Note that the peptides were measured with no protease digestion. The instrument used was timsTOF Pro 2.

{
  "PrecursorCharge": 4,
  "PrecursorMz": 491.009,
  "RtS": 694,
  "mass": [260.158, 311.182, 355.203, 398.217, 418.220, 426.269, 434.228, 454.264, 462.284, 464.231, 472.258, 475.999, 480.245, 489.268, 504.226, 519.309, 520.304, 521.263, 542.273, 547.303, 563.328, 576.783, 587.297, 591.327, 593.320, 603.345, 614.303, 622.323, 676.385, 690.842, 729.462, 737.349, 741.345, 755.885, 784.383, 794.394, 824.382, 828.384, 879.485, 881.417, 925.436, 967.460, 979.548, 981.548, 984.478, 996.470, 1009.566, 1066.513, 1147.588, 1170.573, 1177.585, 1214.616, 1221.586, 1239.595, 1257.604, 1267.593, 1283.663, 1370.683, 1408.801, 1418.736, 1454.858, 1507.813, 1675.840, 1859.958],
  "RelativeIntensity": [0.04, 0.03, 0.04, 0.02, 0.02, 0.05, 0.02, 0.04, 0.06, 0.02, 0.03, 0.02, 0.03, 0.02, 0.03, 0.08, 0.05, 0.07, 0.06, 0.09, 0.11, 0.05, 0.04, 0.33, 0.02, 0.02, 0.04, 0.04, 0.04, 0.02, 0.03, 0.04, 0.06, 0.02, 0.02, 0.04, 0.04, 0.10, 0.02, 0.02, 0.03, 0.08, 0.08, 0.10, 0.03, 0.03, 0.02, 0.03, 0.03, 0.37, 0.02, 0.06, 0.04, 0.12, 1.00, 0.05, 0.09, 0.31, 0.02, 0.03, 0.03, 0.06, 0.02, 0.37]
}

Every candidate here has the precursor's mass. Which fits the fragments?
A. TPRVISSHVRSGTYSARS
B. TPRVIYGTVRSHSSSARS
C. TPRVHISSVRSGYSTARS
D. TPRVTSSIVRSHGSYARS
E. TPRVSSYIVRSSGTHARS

TPRVHISSVRSGYSTARS, candidate C.

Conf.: 0.99
Identified fragments:
mz,ion
1257.604,y(12)
1170.573,y(11)
1859.958,y(17)
591.327,b(5)
1370.683,y(13)
1239.595,y(12)-H2O
563.328,a(5)
828.384,y(8)
967.460,y(9)-NH3
521.263,y(5)
741.345,y(7)
542.273,y(10)(2+)
576.783,y(11)-H2O(2+)
355.203,b(3)
454.264,b(4)
1066.513,y(10)-NH3
984.478,y(9)
504.226,y(5)-NH3
434.228,y(4)
755.885,b(14)-NH3(2+)
489.268,b(9)(2+)